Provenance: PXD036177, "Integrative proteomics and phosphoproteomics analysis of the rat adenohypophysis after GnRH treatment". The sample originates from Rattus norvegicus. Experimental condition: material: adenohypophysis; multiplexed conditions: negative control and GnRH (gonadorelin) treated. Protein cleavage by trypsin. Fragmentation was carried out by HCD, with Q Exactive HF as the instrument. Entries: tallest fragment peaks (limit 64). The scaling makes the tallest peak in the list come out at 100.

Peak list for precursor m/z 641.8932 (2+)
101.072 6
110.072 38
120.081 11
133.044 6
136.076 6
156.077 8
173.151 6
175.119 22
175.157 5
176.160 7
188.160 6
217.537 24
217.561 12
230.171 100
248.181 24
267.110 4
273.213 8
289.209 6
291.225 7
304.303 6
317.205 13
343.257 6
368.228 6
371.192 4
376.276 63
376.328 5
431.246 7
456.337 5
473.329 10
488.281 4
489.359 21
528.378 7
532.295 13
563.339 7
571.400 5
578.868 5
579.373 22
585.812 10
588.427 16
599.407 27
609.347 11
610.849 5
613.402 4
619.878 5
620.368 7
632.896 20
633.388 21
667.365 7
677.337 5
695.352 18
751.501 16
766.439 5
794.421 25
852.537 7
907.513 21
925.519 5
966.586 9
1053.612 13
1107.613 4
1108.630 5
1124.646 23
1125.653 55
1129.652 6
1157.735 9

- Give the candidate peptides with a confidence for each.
  (+229.16)-SNTYVIK(+229.16), almost certain, 99%

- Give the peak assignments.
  {"y1": 376.276, "y2": 489.359, "y3": 588.427, "y4": 751.501, "y5": 852.537, "y6": 966.586, "b1": 317.205, "b2": 431.246, "b3": 532.295, "b4": 695.352, "b5": 794.421, "b6": 907.513, "y3-NH3": 571.400, "b4-H2O": 677.337, "a1": 289.209, "a4": 667.365, "prec-H2O 2+": 632.896, "prec-NH3 2+": 633.388, "imm(Y)": 136.076, "intact tag": 230.171}

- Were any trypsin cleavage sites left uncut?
  No missed cleavages.